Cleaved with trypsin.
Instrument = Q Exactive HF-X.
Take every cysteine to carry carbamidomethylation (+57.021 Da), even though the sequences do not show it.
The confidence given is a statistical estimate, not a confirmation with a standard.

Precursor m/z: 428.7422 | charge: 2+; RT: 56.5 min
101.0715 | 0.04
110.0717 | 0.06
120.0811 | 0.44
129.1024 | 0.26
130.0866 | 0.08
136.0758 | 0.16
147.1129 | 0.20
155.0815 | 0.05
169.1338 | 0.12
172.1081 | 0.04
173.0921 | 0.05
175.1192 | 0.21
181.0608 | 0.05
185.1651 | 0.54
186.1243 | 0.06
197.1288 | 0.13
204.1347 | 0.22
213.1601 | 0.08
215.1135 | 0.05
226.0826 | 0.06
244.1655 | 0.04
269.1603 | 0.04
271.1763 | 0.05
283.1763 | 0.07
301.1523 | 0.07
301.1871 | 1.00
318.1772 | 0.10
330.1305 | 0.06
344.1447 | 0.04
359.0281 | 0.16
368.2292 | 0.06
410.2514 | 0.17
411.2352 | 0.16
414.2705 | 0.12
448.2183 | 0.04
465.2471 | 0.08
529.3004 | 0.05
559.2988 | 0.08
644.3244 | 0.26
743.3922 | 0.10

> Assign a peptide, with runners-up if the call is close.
{"LVDDLPGK": "secure"}

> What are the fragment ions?
301.1871,y3+
185.1651,a2+
129.1024,y1-H2O+
644.3244,y6+
204.1347,y2+
147.1129,y1+
414.2705,y4+
743.3922,y7+
130.0866,y1-NH3+
213.1601,b2+
283.1763,y3-H2O+
186.1243,y2-H2O+
330.1305,int. VDD
529.3004,y5+
155.0815,int. PG
344.1447,int. DDL

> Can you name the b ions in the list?
b2.

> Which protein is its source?
glutamate dehydrogenase [NAD(P)(+)] (DPMN_024306, A0A9D4LPJ0, Dreissena polymorpha), residues 70 to 77.

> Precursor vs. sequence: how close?
The m/z should be 428.7424 in theory, so the error is -0.4 ppm.

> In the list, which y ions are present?
y1, y2, y3, y4, y5, y6 and y7.